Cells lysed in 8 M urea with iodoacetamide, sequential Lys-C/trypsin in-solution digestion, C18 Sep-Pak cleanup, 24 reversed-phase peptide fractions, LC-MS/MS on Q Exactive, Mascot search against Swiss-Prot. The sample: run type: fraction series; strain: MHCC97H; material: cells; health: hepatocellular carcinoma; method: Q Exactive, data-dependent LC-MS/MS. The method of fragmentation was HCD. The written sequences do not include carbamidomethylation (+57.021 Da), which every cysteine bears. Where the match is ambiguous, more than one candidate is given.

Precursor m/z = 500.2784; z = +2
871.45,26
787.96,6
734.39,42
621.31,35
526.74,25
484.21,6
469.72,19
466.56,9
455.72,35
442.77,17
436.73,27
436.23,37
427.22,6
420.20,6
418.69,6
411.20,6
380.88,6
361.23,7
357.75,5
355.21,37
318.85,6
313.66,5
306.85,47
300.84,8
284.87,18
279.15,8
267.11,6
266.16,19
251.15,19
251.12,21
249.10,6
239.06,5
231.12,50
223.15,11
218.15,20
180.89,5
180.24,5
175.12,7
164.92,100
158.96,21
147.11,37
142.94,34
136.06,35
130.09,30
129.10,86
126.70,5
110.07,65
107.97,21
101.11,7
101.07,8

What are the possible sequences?
* KHIHEHAK, confident

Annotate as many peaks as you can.
ion	m/z
y1	147.11
y2	218.15
y3	355.21
y5	621.31
y6	734.39
y7	871.45
y7++	436.23
b2	266.16
b7++	427.22
y1-H2O	129.10
y1-NH3	130.09
b3-H2O	361.23
a1	101.11
imm H	110.07

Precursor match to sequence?
With a calculated m/z of 500.2778, the error comes to +1.2 ppm.